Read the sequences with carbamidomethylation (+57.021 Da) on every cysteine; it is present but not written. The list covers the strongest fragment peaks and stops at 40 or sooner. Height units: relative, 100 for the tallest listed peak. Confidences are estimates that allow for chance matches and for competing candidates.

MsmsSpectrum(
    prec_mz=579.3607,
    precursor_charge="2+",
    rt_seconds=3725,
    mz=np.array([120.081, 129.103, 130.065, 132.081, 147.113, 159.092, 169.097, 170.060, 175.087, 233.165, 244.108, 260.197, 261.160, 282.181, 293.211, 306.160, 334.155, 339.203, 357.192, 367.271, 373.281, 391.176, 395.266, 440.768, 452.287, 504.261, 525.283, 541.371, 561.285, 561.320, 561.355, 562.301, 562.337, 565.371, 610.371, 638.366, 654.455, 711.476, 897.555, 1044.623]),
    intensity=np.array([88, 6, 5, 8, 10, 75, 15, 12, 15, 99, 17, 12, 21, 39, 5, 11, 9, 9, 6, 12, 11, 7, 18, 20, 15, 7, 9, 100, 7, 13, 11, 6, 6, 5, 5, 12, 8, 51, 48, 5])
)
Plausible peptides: {"IFWGIPALLK": "high"}
Modifications: none; Molecular formula: C60H92N12O11; Error: +5.2 ppm; Share of listed intensity explained: 83%; Precursor neutral mass: 1156.707 Da; Residues whose order the peaks leave open: P6-A7
Annotation: 120.081 is immonium F | 129.103 is y1-H2O | 147.113 is y1 | 159.092 is immonium W | 169.097 is int(PA) | 233.165 is a2 | 244.108 is int(WG) | 260.197 is y2 | 261.160 is b2 | 282.181 is int(IPA) | 306.160 is int(FW-CO) | 334.155 is int(FW) | 339.203 is int(GIPA) | 357.192 is int(WGI) | 373.281 is y3 | 391.176 is int(FWG) | 395.266 is int(IPAL) | 440.768 is y8-NH3++ | 504.261 is b4 | 541.371 is y5 | 654.455 is y6 | 711.476 is y7 | 897.555 is y8 | 1044.623 is y9

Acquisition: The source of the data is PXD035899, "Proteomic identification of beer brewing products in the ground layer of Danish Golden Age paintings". Proteolysis was carried out with trypsin. Instrument: Q Exactive HF; fragmentation: HCD.